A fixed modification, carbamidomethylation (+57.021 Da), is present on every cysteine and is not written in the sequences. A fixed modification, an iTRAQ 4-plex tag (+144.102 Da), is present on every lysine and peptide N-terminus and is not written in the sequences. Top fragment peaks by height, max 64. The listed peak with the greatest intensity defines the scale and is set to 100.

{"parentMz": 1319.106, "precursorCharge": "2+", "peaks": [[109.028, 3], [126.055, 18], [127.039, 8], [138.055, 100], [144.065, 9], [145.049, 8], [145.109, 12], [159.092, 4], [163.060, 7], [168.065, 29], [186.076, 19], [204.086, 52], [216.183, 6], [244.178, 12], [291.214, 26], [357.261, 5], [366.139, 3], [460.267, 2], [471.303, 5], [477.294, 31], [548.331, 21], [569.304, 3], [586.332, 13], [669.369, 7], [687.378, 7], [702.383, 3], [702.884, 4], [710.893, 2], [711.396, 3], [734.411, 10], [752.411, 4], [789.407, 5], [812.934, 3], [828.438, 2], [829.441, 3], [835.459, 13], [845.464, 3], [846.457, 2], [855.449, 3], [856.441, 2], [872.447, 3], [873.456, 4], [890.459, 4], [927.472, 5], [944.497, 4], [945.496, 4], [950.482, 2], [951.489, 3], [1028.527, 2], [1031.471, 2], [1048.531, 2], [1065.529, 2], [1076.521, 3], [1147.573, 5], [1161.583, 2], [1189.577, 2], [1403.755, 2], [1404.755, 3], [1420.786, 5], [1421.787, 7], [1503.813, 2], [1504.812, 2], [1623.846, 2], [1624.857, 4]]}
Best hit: VIN[+1216.4229]DTWAWK - 0.90
Modified residues: an N-glycan of composition HexNAc2Hex5 on N3 | Formula: C108[13C]6H177N17[15N]2O51 | Monoisotopic mass: 2636.1983 Da | Bonds covered: 8 of 8 | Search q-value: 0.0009 | From protein: Hypoxia up-regulated protein 1 (Hyou1, Q9JKR6) | Species: Mus musculus | Precursor neutral mass: 2636.197 Da | Residues whose order the peaks leave open: none
Assignments:
* 138.06 = HexNAc fragment
* 204.09 = HexNAc
* 477.29 = y2
* 168.07 = HexNAc-2H2O
* 291.21 = y1
* 548.33 = y3
* 186.08 = HexNAc-H2O
* 835.46 = y5
* 586.33 = b4
* 145.11 = intact tag
* 244.18 = b1
* 734.41 = y4
* 144.07 = HexNAc fragment
* 669.37 = b5-H2O
* 1421.79 = Y0 13C
* 687.38 = b5
* 216.18 = a1
* 357.26 = b2
* 927.47 = b7-NH3
* 1420.79 = Y0
* 471.30 = b3
* 873.46 = b6
* 159.09 = imm(W)
* 945.50 = b7 13C
* 944.50 = b7
* 855.45 = b6-H2O
* 569.30 = b4-NH3
* 845.46 = a6
* 366.14 = HexHexNAc
* 950.48 = y6
* 1623.85 = Y1
* 856.44 = b6-NH3
* 710.89 = Y0^2+
* 460.27 = y2-NH3

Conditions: The origin of the sample is Mus musculus. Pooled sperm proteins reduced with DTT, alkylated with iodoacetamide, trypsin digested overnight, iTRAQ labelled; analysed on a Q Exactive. Recorded for this sample: material: sperm; itraq mix: Cmtm4 knockout and wild type. Protein digestion was performed with trypsin. MS/MS acquired on Q Exactive.